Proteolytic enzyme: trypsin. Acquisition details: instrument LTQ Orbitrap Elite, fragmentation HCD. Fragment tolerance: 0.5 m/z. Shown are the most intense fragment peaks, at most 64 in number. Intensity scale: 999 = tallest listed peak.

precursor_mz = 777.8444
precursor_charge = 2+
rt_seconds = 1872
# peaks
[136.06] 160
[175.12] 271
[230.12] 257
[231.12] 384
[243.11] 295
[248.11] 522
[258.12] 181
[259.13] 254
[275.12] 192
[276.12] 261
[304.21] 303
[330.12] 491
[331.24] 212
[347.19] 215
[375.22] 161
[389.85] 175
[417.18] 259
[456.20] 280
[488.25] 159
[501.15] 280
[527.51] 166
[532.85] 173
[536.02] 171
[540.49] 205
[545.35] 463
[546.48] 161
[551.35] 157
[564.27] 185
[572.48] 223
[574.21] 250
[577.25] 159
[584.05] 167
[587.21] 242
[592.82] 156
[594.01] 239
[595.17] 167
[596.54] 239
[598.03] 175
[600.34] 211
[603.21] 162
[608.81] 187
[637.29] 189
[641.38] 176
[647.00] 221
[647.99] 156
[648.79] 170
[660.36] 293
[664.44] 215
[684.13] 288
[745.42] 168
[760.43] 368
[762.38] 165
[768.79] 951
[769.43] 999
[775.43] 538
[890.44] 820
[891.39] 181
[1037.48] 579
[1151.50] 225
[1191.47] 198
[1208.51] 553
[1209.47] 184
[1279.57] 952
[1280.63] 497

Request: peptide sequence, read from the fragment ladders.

At charge 2+, a precursor m/z of 777.8444 gives a neutral mass of 1553.674 Da.

y series, C-terminal residue first, counted from water plus a proton (19.018):
y1 175.12: +156.10 = R
y2 304.21: +129.09 = E
y3 417.18: +112.97 = L/I
y4 545.35: +128.17 = K/Q
y5 660.36: +115.01 = D
y6 775.43: +115.07 = D
y7 890.44: +115.01 = D
y8 1037.48: +147.04 = F
y9 1151.50: +114.02 = N
y10 1208.51: +57.01 = G
y11 1279.57: +71.06 = A
Gap from the last y ion to MH+: 275.11 = possibly F + K/Q, or K/Q + M(+15.99)

b ions in order from the N-terminus, measured from a proton (1.007):
b2 276.12: +275.11 = possibly F + K/Q, or K/Q + M(+15.99)
b3 347.19: +71.07 = A

Reading, N- to C-terminus: [275.11 Da]AGNFDDD(K/Q)LER (unresolved stretches are given as masses). Each L may be isoleucine.

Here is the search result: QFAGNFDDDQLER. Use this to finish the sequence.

275.11 = QF (calculated 275.127)
Whole peptide: calculated 1553.675 Da, measured 1553.674.

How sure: near certain
Explained peaks:
175.12,y1
248.11,a2
258.12,b2-H2O
259.13,b2-NH3
276.12,b2
304.21,y2
330.12,b3-NH3
347.19,b3
417.18,y3
501.15,b5-NH3
545.35,y4
546.48,y4 isotope
637.29,a6
660.36,y5
762.38,b7-H2O
768.79,precursor-H2O++
775.43,y6
890.44,y7
891.39,y7 isotope
1037.48,y8
1151.50,y9
1191.47,y10-NH3
1208.51,y10
1209.47,y10 isotope
1279.57,y11
1280.63,y11 isotope